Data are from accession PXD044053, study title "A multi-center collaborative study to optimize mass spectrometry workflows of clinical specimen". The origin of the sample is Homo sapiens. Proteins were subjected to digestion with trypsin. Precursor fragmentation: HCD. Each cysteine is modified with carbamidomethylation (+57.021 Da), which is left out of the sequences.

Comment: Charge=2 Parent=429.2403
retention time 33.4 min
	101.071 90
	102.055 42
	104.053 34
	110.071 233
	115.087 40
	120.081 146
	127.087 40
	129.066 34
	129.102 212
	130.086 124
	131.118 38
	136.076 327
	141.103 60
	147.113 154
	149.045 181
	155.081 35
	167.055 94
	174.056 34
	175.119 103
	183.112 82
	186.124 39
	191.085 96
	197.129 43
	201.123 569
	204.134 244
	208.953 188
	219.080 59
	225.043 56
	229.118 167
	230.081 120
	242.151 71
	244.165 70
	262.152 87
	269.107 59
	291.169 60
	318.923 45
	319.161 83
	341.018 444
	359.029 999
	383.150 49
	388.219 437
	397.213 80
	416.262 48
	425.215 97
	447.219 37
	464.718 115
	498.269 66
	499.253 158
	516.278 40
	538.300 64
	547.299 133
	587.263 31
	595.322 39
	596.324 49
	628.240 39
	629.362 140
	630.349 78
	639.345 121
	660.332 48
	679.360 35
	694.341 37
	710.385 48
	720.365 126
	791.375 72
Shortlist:
1. DLLQPSGK [secure]
Modifications: none; Molecular formula: C37H64N10O13; Calculated mass: 856.4654 Da; Precursor mass error: +0.7 ppm; Bond coverage: 6 of 7; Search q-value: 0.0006; From protein: Dyslexia-associated protein KIAA0319 (KIAA0319, Q5VV43); Location: 166-173
Matched peaks:
| m/z | ion |
|---|---|
| 101.071 | imm(Q) |
| 129.102 | y1-18 |
| 130.086 | y1-17 |
| 147.113 | y1 |
| 186.124 | y2-18 |
| 201.123 | a2 |
| 204.134 | y2 |
| 229.118 | b2 |
| 291.169 | y3 |
| 388.219 | y4 |
| 498.269 | y5-18 |
| 499.253 | y5-17 |
| 516.278 | y5 |
| 629.362 | y6 |
| 694.341 | b7-17 |